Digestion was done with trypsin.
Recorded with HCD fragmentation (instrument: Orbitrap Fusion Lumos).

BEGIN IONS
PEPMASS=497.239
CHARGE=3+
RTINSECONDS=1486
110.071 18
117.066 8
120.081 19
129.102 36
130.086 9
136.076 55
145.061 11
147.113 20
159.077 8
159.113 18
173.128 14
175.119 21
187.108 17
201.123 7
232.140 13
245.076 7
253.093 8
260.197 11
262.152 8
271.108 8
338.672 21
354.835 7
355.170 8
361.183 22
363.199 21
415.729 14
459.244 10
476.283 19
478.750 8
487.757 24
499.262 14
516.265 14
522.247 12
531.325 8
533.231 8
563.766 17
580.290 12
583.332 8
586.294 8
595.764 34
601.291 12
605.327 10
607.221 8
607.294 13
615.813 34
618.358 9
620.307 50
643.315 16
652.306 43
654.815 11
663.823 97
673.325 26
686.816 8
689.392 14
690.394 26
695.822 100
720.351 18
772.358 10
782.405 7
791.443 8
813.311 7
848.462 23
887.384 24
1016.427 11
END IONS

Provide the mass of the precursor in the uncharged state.
M = (m/z − 1.00728) × 3 = 1488.695 Da.

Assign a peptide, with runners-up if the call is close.
VSLM(+15.99)RPQEGDEGR [0.99]

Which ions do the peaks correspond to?
mz,ion
159.113,a_2
175.119,y_1
187.108,b_2
232.140,y_2
361.183,y_3
522.247,y_9^2
533.231,y_5
563.766,y_10-CH4SO^2
595.764,y_10^2
620.307,y_11-CH4SO^2
652.306,y_11^2
663.823,y_12-CH4SO^2
686.816,y_12-H2O^2
695.822,y_12^2
887.384,y_8